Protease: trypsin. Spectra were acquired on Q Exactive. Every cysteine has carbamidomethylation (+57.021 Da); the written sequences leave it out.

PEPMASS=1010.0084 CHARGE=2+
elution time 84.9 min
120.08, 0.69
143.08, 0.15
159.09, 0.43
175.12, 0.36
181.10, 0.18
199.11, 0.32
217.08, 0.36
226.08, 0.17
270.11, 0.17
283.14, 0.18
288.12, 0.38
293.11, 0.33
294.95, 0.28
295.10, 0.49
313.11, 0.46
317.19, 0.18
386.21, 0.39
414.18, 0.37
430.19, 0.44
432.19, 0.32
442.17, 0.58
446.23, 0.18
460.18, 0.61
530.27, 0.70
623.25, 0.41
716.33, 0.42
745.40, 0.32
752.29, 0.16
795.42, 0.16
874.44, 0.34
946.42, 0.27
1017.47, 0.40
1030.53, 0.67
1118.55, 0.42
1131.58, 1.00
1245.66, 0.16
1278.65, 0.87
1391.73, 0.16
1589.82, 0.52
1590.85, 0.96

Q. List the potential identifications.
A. AAADTPTLFTGVEWLEAAR
Probability correct: 0.99

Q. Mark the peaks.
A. {"imm. F": 120.08, "b2": 143.08, "imm. W": 159.09, "y1": 175.12, "internal TP-18": 181.10, "internal TP": 199.11, "internal DT": 217.08, "internal ADT-18": 270.11, "internal ADT": 288.12, "y3": 317.19, "b5": 430.19, "y4": 446.23, "y6": 745.40, "y14^2+": 795.42, "y7": 874.44, "y9": 1030.53, "y10": 1131.58, "y11": 1278.65, "y12": 1391.73, "y14": 1589.82, "y14 13C": 1590.85}

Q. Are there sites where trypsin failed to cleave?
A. Zero missed sites.